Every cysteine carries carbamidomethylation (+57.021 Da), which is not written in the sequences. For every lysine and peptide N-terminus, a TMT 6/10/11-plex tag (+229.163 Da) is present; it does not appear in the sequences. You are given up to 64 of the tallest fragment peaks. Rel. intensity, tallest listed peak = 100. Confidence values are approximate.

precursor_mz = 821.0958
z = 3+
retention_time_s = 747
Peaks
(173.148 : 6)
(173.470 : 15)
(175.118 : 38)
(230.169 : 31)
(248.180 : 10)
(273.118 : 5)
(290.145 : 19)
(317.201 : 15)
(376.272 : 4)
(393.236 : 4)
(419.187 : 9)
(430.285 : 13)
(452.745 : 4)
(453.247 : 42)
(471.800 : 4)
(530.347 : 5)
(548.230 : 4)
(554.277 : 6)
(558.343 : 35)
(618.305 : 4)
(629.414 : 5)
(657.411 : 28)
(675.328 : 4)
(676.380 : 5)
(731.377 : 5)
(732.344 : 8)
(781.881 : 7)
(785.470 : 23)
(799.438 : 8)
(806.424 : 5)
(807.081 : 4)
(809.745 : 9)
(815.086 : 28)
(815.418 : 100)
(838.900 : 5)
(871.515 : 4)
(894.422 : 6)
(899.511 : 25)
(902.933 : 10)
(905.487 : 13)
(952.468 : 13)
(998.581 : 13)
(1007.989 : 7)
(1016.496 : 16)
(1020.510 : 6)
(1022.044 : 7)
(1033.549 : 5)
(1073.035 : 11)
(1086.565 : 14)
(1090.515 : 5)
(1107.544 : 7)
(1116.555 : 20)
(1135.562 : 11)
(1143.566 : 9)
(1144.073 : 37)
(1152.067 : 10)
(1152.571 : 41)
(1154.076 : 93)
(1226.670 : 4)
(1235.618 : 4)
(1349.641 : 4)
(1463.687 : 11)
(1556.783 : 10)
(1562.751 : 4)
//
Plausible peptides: {"SLQVQNVNNQSDKEEDR": "secure, 99%"}
Modified residues: only the fixed ones | Elemental formula: C95[13C]8H171N29[15N]2O38 | Calculated monoisotopic mass: 2460.2610 Da | Precursor mass error: +1.8 ppm | Intensity explained: 72% | Bond coverage: 16 of 16 | From protein: Zinc finger domain-containing protein (CTHT_0036810, G0S7M0) | Taxon: Chaetomium thermophilum | Stretches of unproven order: none
Explained peaks: 815.42 -> p-NH3+++, 453.25 -> y5++, 175.12 -> y1, 1144.07 -> b16++, 558.34 -> b3, 230.17 -> tag ion, 815.09 -> p-H2O+++, 657.41 -> b4, 899.51 -> b6, 785.47 -> b5, 290.15 -> y2, 1016.50 -> y15++, 317.20 -> b1, 1086.57 -> b15++, 952.47 -> y14++, 430.29 -> b2, 905.49 -> y5, 998.58 -> b7, 1135.56 -> b16-NH3++, 1463.69 -> y10, 1073.04 -> y16++, 1556.78 -> b12, 902.93 -> y13++, 419.19 -> y3, 732.34 -> y10++, 1107.54 -> y7, 781.88 -> y11++, 1007.99 -> y15-NH3++, 1022.04 -> b14++, 894.42 -> y13-NH3++, 554.28 -> y7++, 1020.51 -> y6, 1090.52 -> y7-NH3, 273.12 -> y2-NH3, 629.41 -> a4, 731.38 -> int. DKEE, 530.35 -> a3, 838.90 -> y12++, 1349.64 -> y9, 675.33 -> y9++, 548.23 -> y4, 618.31 -> y8++, 871.52 -> a6, 1226.67 -> b9, 1562.75 -> y11

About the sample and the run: The sample analysed here came from Thermochaetoides thermophila. The sample: strain: CGMCC 3.17990; material: mycelium; medium: CCM medium; time: 3 days growth; temperature: 30, 50 and 55 °C mixed in one TMT set; fraction: 7. enzyme=trypsin. Data were collected with HCD fragmentation on Q Exactive Plus.